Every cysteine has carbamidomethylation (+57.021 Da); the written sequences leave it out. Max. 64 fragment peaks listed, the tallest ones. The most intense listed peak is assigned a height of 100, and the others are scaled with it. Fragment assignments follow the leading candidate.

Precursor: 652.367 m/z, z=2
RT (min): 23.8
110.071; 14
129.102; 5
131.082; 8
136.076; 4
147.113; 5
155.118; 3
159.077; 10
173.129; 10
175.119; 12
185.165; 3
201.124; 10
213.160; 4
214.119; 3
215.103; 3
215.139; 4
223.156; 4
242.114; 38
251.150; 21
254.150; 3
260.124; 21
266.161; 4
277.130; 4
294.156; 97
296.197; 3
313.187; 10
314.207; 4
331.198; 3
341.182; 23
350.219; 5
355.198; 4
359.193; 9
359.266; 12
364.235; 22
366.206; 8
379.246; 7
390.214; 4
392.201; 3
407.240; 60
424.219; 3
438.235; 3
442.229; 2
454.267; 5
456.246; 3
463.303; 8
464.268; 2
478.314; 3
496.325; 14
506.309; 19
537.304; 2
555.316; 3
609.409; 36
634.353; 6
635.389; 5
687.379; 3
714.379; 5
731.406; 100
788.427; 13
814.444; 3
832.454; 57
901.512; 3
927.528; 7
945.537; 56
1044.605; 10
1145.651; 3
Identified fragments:
175.119 y_1 +R
634.353 y_6
731.406 y_7 +P
366.206 y_7++
832.454 y_8 +T
945.537 y_9 +L
1044.605 y_10 +V
1145.651 y_11 +T
159.077 b_2 +SA
260.124 b_3 +T
359.193 b_4 +V
714.379 y_7-NH3
814.444 y_8-H2O
927.528 y_9-H2O
464.268 y_9-H2O++
242.114 b_3-H2O
341.182 b_4-H2O
454.267 b_5-H2O
555.316 b_6-H2O
131.082 a_2
331.198 a_4
173.129 internal TV-CO
185.165 internal VL-CO
201.124 internal TV
213.160 internal VL
215.139 internal LT
296.197 internal TVL-H2O
314.207 internal TVL
456.246 internal PGTTV
Match: SATVLTPGTTVTR
How sure: confident
Modifications: none
Chemical formula: C55H98N16O20
Monoisotopic mass: 1302.7143 Da
Bonds covered: 7 of 12
Species: Homo sapiens
Measured neutral mass: 1302.719 Da

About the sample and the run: The sample was sourced from Homo sapiens. Experimental condition: clinical group: histologically normal; time: adult; material: esophagus; extract: basic reversed-phase peptide fractionation; method: basic reversed-phase fractionation, LTQ Orbitrap Velos; fraction: 07. Spectra were acquired by HCD fragmentation.